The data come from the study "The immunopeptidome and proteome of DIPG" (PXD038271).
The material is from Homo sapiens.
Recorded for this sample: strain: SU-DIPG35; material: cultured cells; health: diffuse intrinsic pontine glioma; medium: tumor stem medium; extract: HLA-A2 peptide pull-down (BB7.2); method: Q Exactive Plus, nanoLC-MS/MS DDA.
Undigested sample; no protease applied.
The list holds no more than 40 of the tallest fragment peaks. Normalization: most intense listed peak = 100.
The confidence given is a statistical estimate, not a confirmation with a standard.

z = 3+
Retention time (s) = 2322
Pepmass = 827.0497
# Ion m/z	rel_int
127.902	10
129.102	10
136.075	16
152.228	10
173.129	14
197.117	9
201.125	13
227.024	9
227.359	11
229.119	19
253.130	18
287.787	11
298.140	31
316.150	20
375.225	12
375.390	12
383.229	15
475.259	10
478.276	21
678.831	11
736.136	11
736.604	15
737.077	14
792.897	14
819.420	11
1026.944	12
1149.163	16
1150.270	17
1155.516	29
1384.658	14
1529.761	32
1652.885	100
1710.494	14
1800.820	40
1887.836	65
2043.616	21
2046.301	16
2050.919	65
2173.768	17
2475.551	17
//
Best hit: LDSLYSTDTVTQGSQM[+15.9949]NGSPKPH
Certainty: 90%
Other possibilities: none in contention
Modifications: oxidation on M16; Calculated mass: 2478.1333 Da; Precursor error: -2.4 ppm; Matched intensity: 41%; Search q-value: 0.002; Neutral mass: 2478.127 Da
Labelled peaks:
mz,ion
2050.92,y19
1887.84,y18
1800.82,y17
298.14,b3-H2O
1155.52,y11
478.28,y4
316.15,b3
229.12,b2
253.13,y2
136.08,Y immonium
201.13,a2